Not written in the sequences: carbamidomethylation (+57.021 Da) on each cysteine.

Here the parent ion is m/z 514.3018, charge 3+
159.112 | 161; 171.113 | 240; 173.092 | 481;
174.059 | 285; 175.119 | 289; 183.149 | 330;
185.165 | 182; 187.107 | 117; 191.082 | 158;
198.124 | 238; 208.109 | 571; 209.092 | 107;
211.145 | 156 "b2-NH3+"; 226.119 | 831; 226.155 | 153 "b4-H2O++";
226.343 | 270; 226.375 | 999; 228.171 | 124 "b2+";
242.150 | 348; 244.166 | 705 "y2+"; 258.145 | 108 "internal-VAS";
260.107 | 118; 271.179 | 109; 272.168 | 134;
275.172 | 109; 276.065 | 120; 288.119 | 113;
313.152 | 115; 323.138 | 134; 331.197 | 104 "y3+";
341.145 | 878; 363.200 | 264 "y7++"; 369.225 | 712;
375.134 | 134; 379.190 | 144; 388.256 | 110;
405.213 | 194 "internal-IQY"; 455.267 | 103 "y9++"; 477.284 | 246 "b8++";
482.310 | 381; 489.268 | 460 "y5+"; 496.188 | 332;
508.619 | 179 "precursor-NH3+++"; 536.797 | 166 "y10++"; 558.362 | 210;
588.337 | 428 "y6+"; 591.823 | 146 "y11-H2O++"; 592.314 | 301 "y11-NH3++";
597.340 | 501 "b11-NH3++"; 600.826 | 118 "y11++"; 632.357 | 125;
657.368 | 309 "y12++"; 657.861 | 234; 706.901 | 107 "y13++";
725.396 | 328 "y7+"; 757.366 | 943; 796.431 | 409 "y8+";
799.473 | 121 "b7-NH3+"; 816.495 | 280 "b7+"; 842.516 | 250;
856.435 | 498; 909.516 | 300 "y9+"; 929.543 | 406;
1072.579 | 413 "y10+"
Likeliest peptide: KVIQYLAHVASSPK
Reliability: 0.99
Modified residues: none; Calculated monoisotopic mass: 1539.8773 Da; Mass error: +4.1 ppm; Intensity explained: 36%; Backbone bonds with an ion: 11 of 13; Taxon: Homo sapiens; Neutral mass: 1539.884 Da; Order not fixed by the main ion series: A10-S11, P13-K14
Looks chimeric with: TAVCDIPPR [z=2] - 173.092 = b2+; 175.119 = y1+; 369.225 = y3+; 482.310 = y4+; 757.366 = y6+; 856.435 = y7+

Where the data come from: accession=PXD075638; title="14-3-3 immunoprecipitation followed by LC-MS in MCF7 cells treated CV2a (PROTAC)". Origin (species): Homo sapiens. Conditions of this sample: strain: MCF7; material: cells; extract: pan-14-3-3 immunoprecipitation. Enzyme: trypsin. The mass spectrometer used was Orbitrap Exploris 480, with HCD as the fragmentation method.